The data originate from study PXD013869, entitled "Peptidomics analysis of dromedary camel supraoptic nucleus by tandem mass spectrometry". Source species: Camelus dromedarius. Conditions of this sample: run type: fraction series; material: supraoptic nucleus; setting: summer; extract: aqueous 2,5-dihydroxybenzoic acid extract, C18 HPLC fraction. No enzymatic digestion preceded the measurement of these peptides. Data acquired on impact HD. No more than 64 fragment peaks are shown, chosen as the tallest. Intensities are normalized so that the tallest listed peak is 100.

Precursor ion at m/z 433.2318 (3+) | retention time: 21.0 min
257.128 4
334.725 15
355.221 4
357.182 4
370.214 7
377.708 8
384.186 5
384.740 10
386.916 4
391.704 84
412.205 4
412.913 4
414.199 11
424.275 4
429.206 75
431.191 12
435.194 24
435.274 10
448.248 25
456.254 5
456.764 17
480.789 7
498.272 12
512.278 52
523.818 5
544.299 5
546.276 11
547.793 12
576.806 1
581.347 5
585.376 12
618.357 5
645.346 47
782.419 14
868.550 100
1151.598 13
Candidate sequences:
#1 M(ox)REIVHIQAGQ	weak
#2 M(ox)REIVHLQAGQ	weak
Measured neutral mass: 1296.674 Da
Assignments for the leading candidate:
257.128 4 y3-H2O
334.725 15 unknown
355.221 4 unknown
357.182 4 unknown
370.214 7 internal IQAG
377.708 8 unknown
384.186 5 unknown
384.740 10 unknown
386.916 4 unknown
391.704 84 b6^2
412.205 4 unknown
412.913 4 unknown
414.199 11 unknown
424.275 4 unknown
429.206 75 unknown
431.191 12 unknown
435.194 24 unknown
435.274 10 unknown
448.248 25 b7^2
456.254 5 unknown
456.764 17 unknown
480.789 7 unknown
498.272 12 unknown
512.278 52 b8^2
523.818 5 unknown
544.299 5 unknown
546.276 11 b4
547.793 12 b9^2
576.806 1 unknown
581.347 5 b5-CH4SO
585.376 12 unknown
618.357 5 unknown
645.346 47 b5
782.419 14 b6
868.550 100 unknown
1151.598 13 b10